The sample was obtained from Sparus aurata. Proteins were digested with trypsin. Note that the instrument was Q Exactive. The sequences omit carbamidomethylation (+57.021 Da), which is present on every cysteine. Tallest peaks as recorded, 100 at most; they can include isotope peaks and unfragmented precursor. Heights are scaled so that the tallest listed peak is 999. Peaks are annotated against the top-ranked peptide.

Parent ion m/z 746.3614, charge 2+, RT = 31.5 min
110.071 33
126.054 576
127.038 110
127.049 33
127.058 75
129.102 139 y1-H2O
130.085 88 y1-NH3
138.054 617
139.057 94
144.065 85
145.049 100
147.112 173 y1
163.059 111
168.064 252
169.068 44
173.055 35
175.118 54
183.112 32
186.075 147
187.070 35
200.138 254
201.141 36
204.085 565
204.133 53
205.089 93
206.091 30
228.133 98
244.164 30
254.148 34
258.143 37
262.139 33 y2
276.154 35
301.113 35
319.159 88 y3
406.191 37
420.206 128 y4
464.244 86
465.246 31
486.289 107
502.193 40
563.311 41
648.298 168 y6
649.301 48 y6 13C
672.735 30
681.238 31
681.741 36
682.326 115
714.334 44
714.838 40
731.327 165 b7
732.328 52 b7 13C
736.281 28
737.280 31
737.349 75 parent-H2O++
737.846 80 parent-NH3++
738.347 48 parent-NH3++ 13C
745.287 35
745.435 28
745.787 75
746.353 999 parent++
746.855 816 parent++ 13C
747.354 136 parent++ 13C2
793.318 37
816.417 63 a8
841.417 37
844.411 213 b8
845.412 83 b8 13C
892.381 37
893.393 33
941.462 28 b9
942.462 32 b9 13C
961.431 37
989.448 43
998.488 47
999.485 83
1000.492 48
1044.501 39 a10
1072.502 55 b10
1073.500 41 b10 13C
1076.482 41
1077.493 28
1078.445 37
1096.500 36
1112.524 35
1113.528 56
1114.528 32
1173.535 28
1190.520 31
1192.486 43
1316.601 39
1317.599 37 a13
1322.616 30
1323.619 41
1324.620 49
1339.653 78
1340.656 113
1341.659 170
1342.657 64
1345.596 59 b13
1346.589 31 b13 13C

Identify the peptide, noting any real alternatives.
REGTGTELPMTGDK
How sure: confident
Not ruled out: none

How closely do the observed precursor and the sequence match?
The calculated m/z comes out at 746.3590, for an error of +3.2 ppm.

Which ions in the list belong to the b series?
b7, b8, b9, b10 and b13.

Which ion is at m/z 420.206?
m/z 420.206 is y4: the last 4 residues (TGDK), charge 1+.

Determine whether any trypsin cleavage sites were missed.
1 missed: after R1.